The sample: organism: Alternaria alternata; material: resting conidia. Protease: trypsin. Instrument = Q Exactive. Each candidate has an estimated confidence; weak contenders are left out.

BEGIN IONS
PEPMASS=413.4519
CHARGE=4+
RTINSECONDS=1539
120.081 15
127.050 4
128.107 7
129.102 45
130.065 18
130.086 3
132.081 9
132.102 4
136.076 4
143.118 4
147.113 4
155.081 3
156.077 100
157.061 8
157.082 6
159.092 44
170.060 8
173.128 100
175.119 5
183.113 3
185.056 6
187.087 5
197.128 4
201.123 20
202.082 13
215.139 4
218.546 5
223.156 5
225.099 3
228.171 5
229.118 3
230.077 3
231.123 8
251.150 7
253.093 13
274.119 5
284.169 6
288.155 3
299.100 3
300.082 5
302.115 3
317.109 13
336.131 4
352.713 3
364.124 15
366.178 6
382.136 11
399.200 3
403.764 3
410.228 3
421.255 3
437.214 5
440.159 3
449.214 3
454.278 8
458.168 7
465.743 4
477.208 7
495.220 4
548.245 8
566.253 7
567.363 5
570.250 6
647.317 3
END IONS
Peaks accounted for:
y1: 156.077
y2: 284.169
y4: 454.278
y5: 567.363
y6²⁺: 352.713
y7²⁺: 410.228
b2: 201.123
b3: 288.155
y8-H2O²⁺: 465.743
b2-H2O: 183.113
a2: 173.128
int(SN): 202.082
int(HL-CO): 223.156
int(DH-CO): 225.099
int(VK): 228.171
int(ND): 230.077
int(HL): 251.150
int(DH): 253.093
int(DW-CO): 274.119
int(SND-H2O): 299.100
int(DW): 302.115
int(SND): 317.109
int(EDH-H2O): 364.124
int(DHL): 366.178
int(EDH): 382.136
int(HLAV): 421.255
int(DHLA): 437.214
int(EDHL): 495.220
imm. W: 159.092
y1+i: 157.082
Rank 1: SLSNDWEDHLAVKH - almost certain
Modifications: none | Error: -0.8 ppm | Explained intensity: 64% | Bond coverage: 8 of 13 | Neutral mass: 1649.778 Da | Termini: one end was not made by the enzyme